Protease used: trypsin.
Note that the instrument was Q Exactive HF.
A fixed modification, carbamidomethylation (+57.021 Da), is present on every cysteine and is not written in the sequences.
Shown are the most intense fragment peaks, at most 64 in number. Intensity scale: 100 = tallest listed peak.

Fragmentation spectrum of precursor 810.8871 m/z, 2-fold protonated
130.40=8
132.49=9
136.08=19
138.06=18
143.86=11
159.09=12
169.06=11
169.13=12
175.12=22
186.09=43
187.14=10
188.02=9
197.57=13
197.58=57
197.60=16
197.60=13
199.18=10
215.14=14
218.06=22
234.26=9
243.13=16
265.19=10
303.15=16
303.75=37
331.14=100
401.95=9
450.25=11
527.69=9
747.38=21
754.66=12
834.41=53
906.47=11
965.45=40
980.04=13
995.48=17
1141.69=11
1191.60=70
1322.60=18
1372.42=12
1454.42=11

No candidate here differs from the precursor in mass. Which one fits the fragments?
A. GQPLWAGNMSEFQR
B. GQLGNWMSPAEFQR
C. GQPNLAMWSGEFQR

GQLGNWMSPAEFQR, candidate B. b and y ions with a match: 3 for A, 7 for B and 3 for C.

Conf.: firm
Identified fragments:
mz,ion
175.12,y1
450.25,y3
747.38,y6
834.41,y7
965.45,y8
1322.60,y11
186.09,b2
169.06,b2-NH3
159.09,Imm-W